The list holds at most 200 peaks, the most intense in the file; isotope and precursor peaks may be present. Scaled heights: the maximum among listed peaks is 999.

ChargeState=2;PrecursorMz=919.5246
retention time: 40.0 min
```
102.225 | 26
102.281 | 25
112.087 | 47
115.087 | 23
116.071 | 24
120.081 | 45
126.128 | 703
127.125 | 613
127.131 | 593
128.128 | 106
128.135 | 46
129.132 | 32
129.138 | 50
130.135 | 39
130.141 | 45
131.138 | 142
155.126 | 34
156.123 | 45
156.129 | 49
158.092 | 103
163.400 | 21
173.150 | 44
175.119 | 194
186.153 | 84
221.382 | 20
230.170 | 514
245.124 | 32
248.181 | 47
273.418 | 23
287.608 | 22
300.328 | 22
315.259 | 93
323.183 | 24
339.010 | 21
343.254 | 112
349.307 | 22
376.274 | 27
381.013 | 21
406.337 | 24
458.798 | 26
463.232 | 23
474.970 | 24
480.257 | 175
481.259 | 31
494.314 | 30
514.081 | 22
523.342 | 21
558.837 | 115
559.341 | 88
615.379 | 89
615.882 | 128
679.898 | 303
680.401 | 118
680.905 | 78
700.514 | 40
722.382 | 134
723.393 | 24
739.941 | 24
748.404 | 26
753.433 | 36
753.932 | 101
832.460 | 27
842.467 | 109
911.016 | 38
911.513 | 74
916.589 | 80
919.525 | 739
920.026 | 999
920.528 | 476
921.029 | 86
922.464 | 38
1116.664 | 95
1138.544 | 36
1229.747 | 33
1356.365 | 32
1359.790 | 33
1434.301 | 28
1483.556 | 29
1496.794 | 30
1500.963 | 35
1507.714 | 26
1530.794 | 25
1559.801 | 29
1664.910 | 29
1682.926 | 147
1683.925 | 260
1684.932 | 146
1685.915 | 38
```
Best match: (tmt)-IK(tmt)SEAELEFASR (confidence 0.99)
Modified residues: a TMT 6/10/11-plex tag on the N-terminus and a TMT 6/10/11-plex tag on K2
Elemental formula: C76[13C]8H138N18[15N]2O25
Error: -0.3 ppm
Measured neutral mass: 1837.035 Da
Stretches of unproven order: S3-E4, A5-E6, A10-S11
Ions assigned: R-NH3 immonium (112.09); F immonium (120.08); reporter (126.13); reporter (127.13); reporter (127.13); reporter (128.13); reporter (128.14); reporter (129.13); reporter (129.14); reporter (130.14); reporter (130.14); reporter (131.14); y(1)-NH3+ (158.09); y(1)+ (175.12); intact tag (230.17); y(2)-NH3+ (245.12); a(1)+ (315.26); b(1)+ (343.25); y(4)-NH3+ (463.23); y(4)+ (480.26); y(4)+ iso1 (481.26); b(6)++ (558.84); b(6)++ iso1 (559.34); b(7)++ (615.38); b(7)++ iso1 (615.88); b(8)++ (679.90); b(8)++ iso1 (680.40); b(8)++ iso2 (680.91); b(2)+ (700.51); y(6)+ (722.38); y(11)++ (748.40); b(9)++ (753.43); b(11)++ (832.46); precursor-NH3++ (911.02); precursor-NH3++ iso1 (911.51); b(4)+ (916.59); precursor++ (919.53); precursor++ iso1 (920.03); precursor++ iso2 (920.53); precursor++ iso3 (921.03); y(8)+ (922.46); b(6)+ (1116.66); y(10)+ (1138.54); b(7)+ (1229.75)

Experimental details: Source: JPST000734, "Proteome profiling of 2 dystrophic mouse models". Sample species: Mus musculus. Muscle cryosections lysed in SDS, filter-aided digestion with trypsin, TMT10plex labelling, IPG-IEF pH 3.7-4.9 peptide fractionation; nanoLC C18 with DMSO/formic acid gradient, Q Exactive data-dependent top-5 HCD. Experimental condition: strain: C57BL/6 background; material: tibialis anterior muscle; health: mixed: healthy and Duchenne muscular dystrophy models; multiplexed genotypes: wild type, mdx, mdx52 (3 mice each); fraction: IEF fraction 72. Proteins were proteolysed with trypsin. Tandem mass spectra were obtained on Q Exactive by means of HCD fragmentation.